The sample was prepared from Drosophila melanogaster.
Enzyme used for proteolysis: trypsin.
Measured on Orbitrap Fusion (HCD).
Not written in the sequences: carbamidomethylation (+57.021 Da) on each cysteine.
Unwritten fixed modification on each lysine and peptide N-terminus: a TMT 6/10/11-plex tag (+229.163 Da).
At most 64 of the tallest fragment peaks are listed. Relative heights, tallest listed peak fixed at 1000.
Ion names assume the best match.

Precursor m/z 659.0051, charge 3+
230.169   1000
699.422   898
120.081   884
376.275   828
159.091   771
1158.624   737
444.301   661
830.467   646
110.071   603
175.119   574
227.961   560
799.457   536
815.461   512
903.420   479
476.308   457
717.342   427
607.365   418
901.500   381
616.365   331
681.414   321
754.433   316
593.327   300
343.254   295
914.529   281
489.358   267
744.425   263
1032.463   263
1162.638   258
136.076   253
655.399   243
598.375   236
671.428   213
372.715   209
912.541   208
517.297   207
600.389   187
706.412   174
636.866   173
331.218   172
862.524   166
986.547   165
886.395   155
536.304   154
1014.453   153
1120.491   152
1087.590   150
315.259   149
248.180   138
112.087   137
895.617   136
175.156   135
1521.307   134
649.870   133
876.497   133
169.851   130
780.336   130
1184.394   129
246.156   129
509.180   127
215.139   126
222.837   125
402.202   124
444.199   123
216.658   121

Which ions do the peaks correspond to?
y1 (175.119), y2 (246.156), y6 (717.342), y7 (903.420), y8 (1032.463), b1 (343.254), b2 (444.301), b4 (598.375), b5 (699.422), b6 (830.467), y7-NH3 (886.395), y8-H2O (1014.453), b5-H2O (681.414), a1 (315.259), a5 (671.428), immonium R-NH3 (112.087), immonium W (159.091), intact tag (230.169)

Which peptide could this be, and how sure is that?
{"LTPGTMIEWGNNWAR": "99%"}

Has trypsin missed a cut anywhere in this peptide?
It has none.

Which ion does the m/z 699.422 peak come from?
You are looking at b5 at m/z 699.422, which corresponds to the first 5 residues (LTPGT), charge 1+.